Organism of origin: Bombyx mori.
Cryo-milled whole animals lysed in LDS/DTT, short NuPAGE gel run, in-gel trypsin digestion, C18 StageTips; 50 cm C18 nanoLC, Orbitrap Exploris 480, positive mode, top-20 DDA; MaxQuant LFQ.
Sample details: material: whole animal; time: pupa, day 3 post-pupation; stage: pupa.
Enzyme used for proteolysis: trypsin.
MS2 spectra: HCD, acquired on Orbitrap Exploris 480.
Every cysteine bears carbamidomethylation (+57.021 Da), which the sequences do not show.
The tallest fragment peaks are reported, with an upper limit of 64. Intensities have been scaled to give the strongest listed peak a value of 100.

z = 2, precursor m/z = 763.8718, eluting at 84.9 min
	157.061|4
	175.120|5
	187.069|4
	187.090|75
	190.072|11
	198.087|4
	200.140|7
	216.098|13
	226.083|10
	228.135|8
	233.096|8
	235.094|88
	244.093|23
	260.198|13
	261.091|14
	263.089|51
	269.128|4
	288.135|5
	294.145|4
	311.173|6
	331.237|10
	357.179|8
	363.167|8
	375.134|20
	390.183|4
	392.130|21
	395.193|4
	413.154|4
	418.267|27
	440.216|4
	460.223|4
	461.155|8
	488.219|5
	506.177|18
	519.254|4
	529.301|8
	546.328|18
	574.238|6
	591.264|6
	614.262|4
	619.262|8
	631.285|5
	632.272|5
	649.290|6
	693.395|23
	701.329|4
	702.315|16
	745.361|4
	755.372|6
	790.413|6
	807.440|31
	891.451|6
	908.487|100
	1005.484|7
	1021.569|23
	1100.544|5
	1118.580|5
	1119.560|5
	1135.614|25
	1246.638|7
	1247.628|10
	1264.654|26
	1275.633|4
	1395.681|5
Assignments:
y2: 260.198
y3: 331.237
y4: 418.267
y5: 546.328
y6: 693.395
y7: 807.440
y8: 908.487
y9: 1021.569
y10: 1135.614
y11: 1264.654
y12: 1395.681
b2: 263.089
b3: 392.130
b4: 506.177
b5: 619.262
y5-NH3: 529.301
y7-NH3: 790.413
y8-NH3: 891.451
y10-NH3: 1118.580
y11-H2O: 1246.638
y11-NH3: 1247.628
a2: 235.094
a5: 591.264
internal-TN-H2O: 198.087
internal-NI-CO: 200.140
internal-TN: 216.098
internal-EN-H2O: 226.083
internal-NI: 228.135
internal-ME-CO: 233.096
internal-EN: 244.093
internal-ME: 261.091
internal-ENI: 357.179
internal-TNF: 363.167
internal-MEN: 375.134
internal-MENI: 488.219
Putative peptide: MMENITNFQSAIK
Certainty: very strong, 99%
Chemical formula: C65H107N17O21S2 | Mass error: +1.4 ppm | Intensity explained: 75% | Cleavages seen: 11 of 12 | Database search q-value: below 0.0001 | From protein: Transgelin (733016, Q1HPM4) | Location: 75-87 | Organism: Bombyx mori | Precursor neutral mass: 1525.729 Da | Order taken from the database: I12-K13